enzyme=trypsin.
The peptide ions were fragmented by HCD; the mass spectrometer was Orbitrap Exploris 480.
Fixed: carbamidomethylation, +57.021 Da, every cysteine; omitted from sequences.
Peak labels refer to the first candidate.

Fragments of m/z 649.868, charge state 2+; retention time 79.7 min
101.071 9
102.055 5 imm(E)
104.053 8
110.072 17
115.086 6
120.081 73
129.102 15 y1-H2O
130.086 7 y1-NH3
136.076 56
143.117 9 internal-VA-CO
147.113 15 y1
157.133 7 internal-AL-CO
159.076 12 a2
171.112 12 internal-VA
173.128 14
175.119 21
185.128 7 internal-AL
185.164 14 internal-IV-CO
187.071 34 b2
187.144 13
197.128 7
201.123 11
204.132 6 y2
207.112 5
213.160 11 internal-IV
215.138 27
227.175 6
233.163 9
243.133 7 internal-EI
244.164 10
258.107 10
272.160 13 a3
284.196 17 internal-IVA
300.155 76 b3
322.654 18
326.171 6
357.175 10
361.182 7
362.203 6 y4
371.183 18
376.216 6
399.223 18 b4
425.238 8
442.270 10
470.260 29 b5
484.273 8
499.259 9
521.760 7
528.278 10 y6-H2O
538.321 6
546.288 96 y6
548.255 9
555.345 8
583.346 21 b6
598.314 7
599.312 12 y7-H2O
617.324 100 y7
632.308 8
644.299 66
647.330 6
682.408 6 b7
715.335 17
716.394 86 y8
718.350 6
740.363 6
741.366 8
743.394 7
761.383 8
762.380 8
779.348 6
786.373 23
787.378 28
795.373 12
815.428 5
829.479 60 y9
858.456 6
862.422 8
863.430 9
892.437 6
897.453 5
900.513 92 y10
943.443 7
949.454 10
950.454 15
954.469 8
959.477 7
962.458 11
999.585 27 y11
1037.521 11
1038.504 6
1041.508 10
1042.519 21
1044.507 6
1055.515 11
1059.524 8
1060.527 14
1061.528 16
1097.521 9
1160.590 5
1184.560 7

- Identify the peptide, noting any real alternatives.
  1. GEIVALVAPSGTGK: almost certain
Probably co-isolated: TLFHPFASGTVAAPGEGER, 3+, precursor 648.66. Ions: 175.12 y1; 215.14 b2; 361.18 y3; 644.30 y6; 715.34 y7; 786.37 y8; 1059.52 b10